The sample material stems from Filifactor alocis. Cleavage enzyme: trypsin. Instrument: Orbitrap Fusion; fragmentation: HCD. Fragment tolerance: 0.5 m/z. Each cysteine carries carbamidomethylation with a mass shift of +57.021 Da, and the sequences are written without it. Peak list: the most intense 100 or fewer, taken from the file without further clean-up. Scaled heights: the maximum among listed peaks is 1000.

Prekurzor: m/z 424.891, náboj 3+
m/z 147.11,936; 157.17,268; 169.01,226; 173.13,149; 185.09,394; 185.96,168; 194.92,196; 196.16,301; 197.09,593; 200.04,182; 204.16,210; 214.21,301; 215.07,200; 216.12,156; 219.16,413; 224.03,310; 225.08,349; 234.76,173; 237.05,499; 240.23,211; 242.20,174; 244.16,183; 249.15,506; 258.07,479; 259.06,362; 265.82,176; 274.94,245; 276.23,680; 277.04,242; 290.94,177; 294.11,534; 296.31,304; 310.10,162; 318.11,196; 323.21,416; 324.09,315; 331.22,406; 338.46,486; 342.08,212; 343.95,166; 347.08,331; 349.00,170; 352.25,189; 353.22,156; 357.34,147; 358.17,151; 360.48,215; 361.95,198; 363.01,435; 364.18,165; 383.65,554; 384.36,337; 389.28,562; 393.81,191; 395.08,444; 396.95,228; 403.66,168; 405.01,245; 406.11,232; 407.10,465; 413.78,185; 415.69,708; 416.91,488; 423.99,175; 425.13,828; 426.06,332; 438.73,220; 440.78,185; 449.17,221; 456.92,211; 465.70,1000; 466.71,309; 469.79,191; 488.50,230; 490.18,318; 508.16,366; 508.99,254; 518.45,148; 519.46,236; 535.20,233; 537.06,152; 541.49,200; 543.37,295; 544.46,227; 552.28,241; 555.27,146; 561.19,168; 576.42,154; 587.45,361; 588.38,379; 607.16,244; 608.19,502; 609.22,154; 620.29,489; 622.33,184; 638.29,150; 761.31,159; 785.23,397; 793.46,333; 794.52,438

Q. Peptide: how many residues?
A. Number of residues: 11.

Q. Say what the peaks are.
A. 147.11: y1 | 276.23: y2 | 389.28: y3 | 552.28: y4 | 793.46: y7 | 465.70: y8++ | 587.45: y10++ | 214.21: b2 | 608.19: b6 | 609.22: b6 M+1

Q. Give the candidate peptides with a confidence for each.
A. VNEHGAIYIEK
Assignment confidence: 0.99

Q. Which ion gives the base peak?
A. The ion y8++ gives the peak at m/z 465.70; it corresponds to the last 8 residues (HGAIYIEK), charge 2+.

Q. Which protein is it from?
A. Asp23/Gls24 family envelope stress response protein (HMPREF0389_00869, D6GQ94), residues 6 to 16.